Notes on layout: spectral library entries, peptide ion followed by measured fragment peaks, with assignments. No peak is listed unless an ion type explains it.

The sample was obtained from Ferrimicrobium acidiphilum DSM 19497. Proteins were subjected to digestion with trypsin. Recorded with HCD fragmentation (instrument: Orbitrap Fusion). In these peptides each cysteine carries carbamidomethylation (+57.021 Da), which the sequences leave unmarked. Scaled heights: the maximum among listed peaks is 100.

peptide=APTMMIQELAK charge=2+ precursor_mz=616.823
m/z 129.1019 | rel_int 6 | label y1-H2O
m/z 130.0863 | rel_int 4 | label y1-NH3
m/z 141.1020 | rel_int 28 | label a2
m/z 147.1123 | rel_int 9 | label y1
m/z 169.0969 | rel_int 20 | label b2
m/z 171.1119 | rel_int 8 | label internal PT-CO
m/z 199.1078 | rel_int 12 | label internal PT
m/z 205.1005 | rel_int 8 | label internal TM-CO
m/z 218.1501 | rel_int 11 | label y2
m/z 233.0976 | rel_int 6 | label internal TM
m/z 252.1349 | rel_int 7 | label b3-H2O
m/z 270.1454 | rel_int 21 | label b3
m/z 330.1493 | rel_int 7 | label internal PTM
m/z 331.2336 | rel_int 10 | label y3
m/z 373.1919 | rel_int 8 | label a4
m/z 401.1896 | rel_int 6 | label b4
m/z 460.2780 | rel_int 9 | label y4
m/z 461.1889 | rel_int 8 | label internal PTMM
m/z 523.7730 | rel_int 10 | label y9-H2O²⁺
m/z 532.2245 | rel_int 6 | label b5
m/z 571.3092 | rel_int 6 | label y5-NH3
m/z 581.3061 | rel_int 66 | label y10²⁺
m/z 588.3375 | rel_int 20 | label y5
m/z 607.8227 | rel_int 4 | label precursor-H2O²⁺
m/z 701.4208 | rel_int 47 | label y6
m/z 832.4630 | rel_int 76 | label y7
m/z 963.5025 | rel_int 80 | label y8
m/z 1064.5518 | rel_int 100 | label y9
m/z 1161.5908 | rel_int 8 | label y10
Probability correct: 99%

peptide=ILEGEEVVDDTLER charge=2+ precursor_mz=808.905
m/z 199.1808 | rel_int 43 | label a2
m/z 227.1757 | rel_int 40 | label b2
m/z 633.3241 | rel_int 16 | label y5
m/z 671.3254 | rel_int 20 | label b6
m/z 748.3522 | rel_int 48 | label y6
m/z 752.3630 | rel_int 25 | label y13²⁺
m/z 770.4033 | rel_int 18 | label b7
m/z 847.4185 | rel_int 100 | label y7
m/z 946.4854 | rel_int 58 | label y8
m/z 1075.5352 | rel_int 56 | label y9
m/z 1204.5734 | rel_int 20 | label y10
m/z 1261.5956 | rel_int 95 | label y11
m/z 1390.6355 | rel_int 91 | label y12
Probability correct: 99%

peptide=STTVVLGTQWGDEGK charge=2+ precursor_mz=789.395
m/z 147.1125 | rel_int 2 | label y1
m/z 161.0919 | rel_int 2 | label a2
m/z 171.0758 | rel_int 2 | label b2-H2O
m/z 173.1272 | rel_int 6 | label internal TV-CO
m/z 189.0866 | rel_int 2 | label b2
m/z 201.1220 | rel_int 8 | label internal TV
m/z 204.1335 | rel_int 5 | label y2
m/z 272.1233 | rel_int 28 | label b3-H2O
m/z 282.1823 | rel_int 2 | label internal TVV-H2O
m/z 290.1338 | rel_int 7 | label b3
m/z 300.1919 | rel_int 4 | label internal TVV
m/z 315.1671 | rel_int 2 | label y3-H2O
m/z 333.1768 | rel_int 4 | label y3
m/z 361.2086 | rel_int 4 | label a4
m/z 371.1920 | rel_int 29 | label b4-H2O
m/z 389.2025 | rel_int 20 | label b4
m/z 448.2034 | rel_int 4 | label y4
m/z 460.2760 | rel_int 4 | label a5
m/z 470.2611 | rel_int 10 | label b5-H2O
m/z 488.2714 | rel_int 10 | label b5
m/z 505.2247 | rel_int 14 | label y5
m/z 583.3422 | rel_int 5 | label b6-H2O
m/z 586.2937 | rel_int 3 | label y11-H2O²⁺
m/z 601.3590 | rel_int 2 | label b6
m/z 691.3049 | rel_int 20 | label y6
m/z 801.3552 | rel_int 2 | label y7-H2O
m/z 802.3411 | rel_int 6 | label y7-NH3
m/z 819.3642 | rel_int 8 | label y7
m/z 920.4106 | rel_int 16 | label y8
m/z 959.4202 | rel_int 10 | label y9-H2O
m/z 960.4084 | rel_int 4 | label y9-NH3
m/z 977.4315 | rel_int 100 | label y9
m/z 1072.5072 | rel_int 8 | label y10-H2O
m/z 1073.4956 | rel_int 5 | label y10-NH3
m/z 1090.5150 | rel_int 71 | label y10
m/z 1171.5693 | rel_int 6 | label y11-H2O
m/z 1189.5854 | rel_int 49 | label y11
m/z 1288.6508 | rel_int 8 | label y12
m/z 1389.7019 | rel_int 3 | label y13
Probability correct: 99%

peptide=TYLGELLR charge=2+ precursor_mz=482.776
m/z 136.0754 | rel_int 7 | label immonium Y
m/z 175.1186 | rel_int 6 | label y1
m/z 237.1231 | rel_int 95 | label a2
m/z 265.1180 | rel_int 23 | label b2
m/z 271.1762 | rel_int 2 | label y2-NH3
m/z 288.2026 | rel_int 2 | label y2
m/z 300.1549 | rel_int 4 | label internal LGE
m/z 384.2602 | rel_int 1 | label y3-NH3
m/z 401.2866 | rel_int 7 | label y3
m/z 413.2379 | rel_int 2 | label internal LGEL
m/z 530.3293 | rel_int 4 | label y4
m/z 570.3217 | rel_int 1 | label y5-NH3
m/z 587.3504 | rel_int 57 | label y5
m/z 683.4092 | rel_int 3 | label y6-NH3
m/z 700.4340 | rel_int 100 | label y6
m/z 863.4966 | rel_int 5 | label y7
Probability correct: 99%